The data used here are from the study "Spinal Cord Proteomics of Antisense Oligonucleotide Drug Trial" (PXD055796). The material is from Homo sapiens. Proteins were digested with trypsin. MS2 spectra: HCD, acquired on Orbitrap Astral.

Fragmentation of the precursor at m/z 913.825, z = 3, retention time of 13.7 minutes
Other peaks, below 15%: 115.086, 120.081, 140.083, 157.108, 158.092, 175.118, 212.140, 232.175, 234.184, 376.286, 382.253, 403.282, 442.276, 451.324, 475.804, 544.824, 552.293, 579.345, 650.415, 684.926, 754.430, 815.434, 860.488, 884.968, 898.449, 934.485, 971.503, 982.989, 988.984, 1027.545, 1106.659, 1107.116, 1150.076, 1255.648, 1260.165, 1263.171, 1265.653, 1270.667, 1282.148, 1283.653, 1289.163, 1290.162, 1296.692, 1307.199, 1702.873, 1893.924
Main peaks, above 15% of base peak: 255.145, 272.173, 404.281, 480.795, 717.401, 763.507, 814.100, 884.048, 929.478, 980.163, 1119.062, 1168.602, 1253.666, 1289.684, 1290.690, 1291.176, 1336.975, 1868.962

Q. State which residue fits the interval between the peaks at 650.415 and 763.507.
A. The residue mass of leucine or isoleucine (L/I) is 113.084, which matches the gap of 113.092.

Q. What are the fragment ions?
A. {"y1": 175.118, "y2": 272.173, "y4": 442.276, "y7": 717.401, "y9": 929.478, "y17++": 988.984, "y19++": 1119.062, "y20++": 1168.602, "b1": 404.281, "b3": 650.415, "b4": 763.507, "b7": 1106.659, "y1-H2O": 157.108, "y1-NH3": 158.092, "y2-NH3": 255.145, "a1": 376.286, "immonium F": 120.081}

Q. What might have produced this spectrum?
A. [TMTpro]-VVFLNTQLC[Carbamidomethyl]QFRPDAFGGLPR
Conf.: 99%
Could also be: none found